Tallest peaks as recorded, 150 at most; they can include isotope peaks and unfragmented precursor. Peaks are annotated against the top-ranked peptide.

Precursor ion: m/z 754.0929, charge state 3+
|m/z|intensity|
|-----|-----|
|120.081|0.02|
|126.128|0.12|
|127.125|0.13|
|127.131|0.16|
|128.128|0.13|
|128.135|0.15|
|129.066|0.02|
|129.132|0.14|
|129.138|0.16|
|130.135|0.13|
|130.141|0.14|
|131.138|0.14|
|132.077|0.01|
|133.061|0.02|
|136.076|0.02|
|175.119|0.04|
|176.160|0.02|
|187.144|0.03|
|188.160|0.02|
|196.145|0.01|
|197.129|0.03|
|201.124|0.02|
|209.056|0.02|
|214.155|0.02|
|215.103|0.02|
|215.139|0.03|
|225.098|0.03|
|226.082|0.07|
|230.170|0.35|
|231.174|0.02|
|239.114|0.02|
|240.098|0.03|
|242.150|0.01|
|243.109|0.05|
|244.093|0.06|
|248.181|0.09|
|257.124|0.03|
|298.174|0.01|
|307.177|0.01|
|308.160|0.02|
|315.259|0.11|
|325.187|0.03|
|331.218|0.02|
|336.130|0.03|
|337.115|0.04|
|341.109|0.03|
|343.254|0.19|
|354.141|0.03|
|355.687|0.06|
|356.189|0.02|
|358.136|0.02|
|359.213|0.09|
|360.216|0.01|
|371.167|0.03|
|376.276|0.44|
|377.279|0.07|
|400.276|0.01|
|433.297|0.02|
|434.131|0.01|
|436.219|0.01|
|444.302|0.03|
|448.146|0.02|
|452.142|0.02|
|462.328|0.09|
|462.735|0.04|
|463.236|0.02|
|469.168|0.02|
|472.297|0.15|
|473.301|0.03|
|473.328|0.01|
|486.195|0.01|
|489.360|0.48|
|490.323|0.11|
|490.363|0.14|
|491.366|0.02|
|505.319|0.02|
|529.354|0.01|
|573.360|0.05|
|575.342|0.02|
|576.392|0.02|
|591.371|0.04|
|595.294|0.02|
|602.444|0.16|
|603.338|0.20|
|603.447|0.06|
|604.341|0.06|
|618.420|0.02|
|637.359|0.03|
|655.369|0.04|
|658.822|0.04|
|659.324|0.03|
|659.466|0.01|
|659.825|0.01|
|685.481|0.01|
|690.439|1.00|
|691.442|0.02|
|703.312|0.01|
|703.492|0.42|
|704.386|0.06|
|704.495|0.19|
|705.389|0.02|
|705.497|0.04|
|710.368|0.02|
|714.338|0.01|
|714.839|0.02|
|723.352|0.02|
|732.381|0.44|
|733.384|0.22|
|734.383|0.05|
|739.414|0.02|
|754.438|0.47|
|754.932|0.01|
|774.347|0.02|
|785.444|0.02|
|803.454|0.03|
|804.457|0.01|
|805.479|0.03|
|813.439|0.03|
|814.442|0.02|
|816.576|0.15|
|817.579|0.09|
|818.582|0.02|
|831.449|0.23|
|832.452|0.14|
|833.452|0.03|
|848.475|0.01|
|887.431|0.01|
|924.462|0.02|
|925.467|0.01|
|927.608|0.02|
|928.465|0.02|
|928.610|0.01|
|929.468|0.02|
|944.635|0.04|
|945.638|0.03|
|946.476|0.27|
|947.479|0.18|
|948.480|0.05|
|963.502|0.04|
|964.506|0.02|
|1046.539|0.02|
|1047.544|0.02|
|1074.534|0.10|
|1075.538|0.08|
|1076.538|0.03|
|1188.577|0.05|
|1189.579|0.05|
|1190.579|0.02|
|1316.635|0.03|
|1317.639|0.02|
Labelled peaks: 376.276 (y1 +K[TMT6plex]), 489.360 (y2 +I), 602.444 (y3 +I), 703.492 (y4 +T), 816.576 (y5 +I), 944.635 (y6 +Q), 359.213 (b1 +[TMT6plex]-E), 472.297 (b2 +L), 603.338 (b3 +M), 732.381 (b4 +E), 831.449 (b5 +V), 946.476 (b6 +D), 1074.534 (b7 +Q), 1188.577 (b8 +N), 1316.635 (b9 +Q), 685.481 (y4-H2O), 400.276 (y5-NH3++), 927.608 (y6-NH3), 813.439 (b5-H2O), 928.465 (b6-H2O), 331.218 (a1), 444.302 (a2), 575.342 (a3), 704.386 (a4), 803.454 (a5), 1046.539 (a7), 187.144 (IT-CO internal), 197.129 (IT-H2O internal), 214.155 (QI-CO internal), 215.103 (VD internal), 215.139 (IT internal), 242.150 (QI internal), 243.109 (QN internal), 244.093 (DQ internal), 257.124 (QQ internal), 358.136 (DQN internal), 371.167 (QNQ internal), 486.195 (DQNQ internal), 230.170 (cleaved tag), 126.128 (reporter), 127.125 (reporter), 127.131 (reporter), 128.128 (reporter), 128.135 (reporter), 129.132 (reporter), 129.138 (reporter), 130.135 (reporter), 130.141 (reporter), 131.138 (reporter), 231.174 (cleaved tag M+1), 360.216 (b1 M+1), 377.279 (y1 M+1), 473.301 (b2 M+1), 490.363 (y2 M+1), 491.366 (y2 M+2), 603.447 (y3 M+1), 604.341 (b3 M+1), 704.495 (y4 M+1), 705.389 (a4 M+1), 705.497 (y4 M+2), 733.384 (b4 M+1), 734.383 (b4 M+2), 804.457 (a5 M+1), 814.442 (b5-H2O M+1), 817.579 (y5 M+1), 818.582 (y5 M+2), 832.452 (b5 M+1), 833.452 (b5 M+2), 928.610 (y6-NH3 M+1), 929.468 (b6-H2O M+1), 945.638 (y6 M+1), 947.479 (b6 M+1), 948.480 (b6 M+2), 1047.544 (a7 M+1), 1075.538 (b7 M+1), 1076.538 (b7 M+2), 1189.579 (b8 M+1), 1190.579 (b8 M+2), 1317.639 (b9 M+1)
ID: [TMT6plex]-ELMEVDQNQQITIIK[TMT6plex], probability 0.99
Modifications: a TMT 6/10/11-plex tag on the N-terminus and a TMT 6/10/11-plex tag on K15
Precursor error: +0.8 ppm
Share of listed intensity explained: 68%
Backbone bonds with an ion: 14 of 14
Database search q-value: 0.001
Taxon: Drosophila melanogaster
Order not shown by the fragments: none

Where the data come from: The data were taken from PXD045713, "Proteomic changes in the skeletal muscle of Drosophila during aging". The origin of the sample is Drosophila melanogaster. Sample details: run type: fraction series; strain: w1118; material: thorax (skeletal muscle), male; mixed conditions: age 1 week and 8 weeks; fraction: 15. Digestion enzyme: trypsin. These are HCD spectra acquired on Orbitrap Fusion.